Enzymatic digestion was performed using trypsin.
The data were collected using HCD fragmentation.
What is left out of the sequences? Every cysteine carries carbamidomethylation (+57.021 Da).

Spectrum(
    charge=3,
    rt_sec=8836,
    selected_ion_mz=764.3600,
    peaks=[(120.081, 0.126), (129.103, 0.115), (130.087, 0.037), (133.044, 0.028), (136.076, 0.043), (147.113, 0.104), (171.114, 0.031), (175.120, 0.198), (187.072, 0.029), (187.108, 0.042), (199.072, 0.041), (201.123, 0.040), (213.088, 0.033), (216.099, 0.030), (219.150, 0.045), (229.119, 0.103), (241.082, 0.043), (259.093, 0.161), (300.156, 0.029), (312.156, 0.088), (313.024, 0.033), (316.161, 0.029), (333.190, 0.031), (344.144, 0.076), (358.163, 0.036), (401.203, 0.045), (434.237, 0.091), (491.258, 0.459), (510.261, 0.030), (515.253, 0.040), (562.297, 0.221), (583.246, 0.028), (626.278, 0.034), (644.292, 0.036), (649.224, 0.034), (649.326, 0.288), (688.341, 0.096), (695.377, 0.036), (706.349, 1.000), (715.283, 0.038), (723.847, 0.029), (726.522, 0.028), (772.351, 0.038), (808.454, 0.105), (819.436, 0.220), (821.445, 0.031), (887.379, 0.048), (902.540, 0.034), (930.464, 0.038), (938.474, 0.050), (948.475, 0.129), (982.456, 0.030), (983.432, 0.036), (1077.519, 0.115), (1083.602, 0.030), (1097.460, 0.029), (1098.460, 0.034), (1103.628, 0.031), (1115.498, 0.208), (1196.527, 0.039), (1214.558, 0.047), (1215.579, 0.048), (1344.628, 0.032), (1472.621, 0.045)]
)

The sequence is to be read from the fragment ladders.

The precursor sits at m/z 764.3600 with charge 3+, so the neutral mass is 2290.058 Da.

y ions, from the C-terminus, starting at water plus a proton (19.018):
y1 175.120: +156.102 = R
y3 333.190: +158.070 = perhaps A + S, or G + T (order unknown)
y4 434.237: +101.047 = T
y5 491.258: +57.021 = G
y6 562.297: +71.039 = A
y7 649.326: +87.029 = S
y8 706.349: +57.023 = G
y9 819.436: +113.087 = L/I
y10 948.475: +129.039 = E
y11 1077.519: +129.044 = E
Step from the last y ion to MH+: 1213.55 = a gap, not read here

b-ion ladder, read starting at the N-terminus, from a single proton (1.007):
b 401.203: +400.196 = a gap, not read here
b 515.253: +114.050 = N
b 644.292: +129.039 = E
b 772.351: +128.059 = Q
b 887.379: +115.028 = D
b 1115.498: +228.119 = perhaps D + L/I, or E + V (order unknown)
b 1214.558: +99.060 = V

That gives (400.196 Da)NEQD(228.119 Da)VEELGSAGT(158.070 Da)R; these steps do not settle the rest. L is written for L/I.

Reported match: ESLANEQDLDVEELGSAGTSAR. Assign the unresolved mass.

- ESLA: calculated 400.196, observed 400.196
- LD: calculated 228.111, observed 228.119
- SA: calculated 158.069, observed 158.070
Calculated mass 2290.056 Da; observed 2290.058 Da.

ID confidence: almost certain, 99%
Interpreted peaks: internal LG at 171.11; y1 at 175.12; b2-H2O at 199.07; internal SL at 201.12; internal GSA at 216.10; internal DL at 229.12; internal EE-H2O at 241.08; internal EE at 259.09; internal ELG at 300.16; b3-H2O at 312.16; y3-NH3 at 316.16; y3 at 333.19; internal DLD at 344.14; internal VEE at 358.16; b4 at 401.20; y4 at 434.24; y5 at 491.26; b5 at 515.25; y6 at 562.30; b6-H2O at 626.28; b6 at 644.29; y7 at 649.33; y8-H2O at 688.34; y8 at 706.35; b7 at 772.35; y9 at 819.44; b8 at 887.38; y10-H2O at 930.46; y10 at 948.48; b9-H2O at 982.46; b9-NH3 at 983.43; y11 at 1077.52; b10-NH3 at 1098.46; b10 at 1115.50; b11 at 1214.56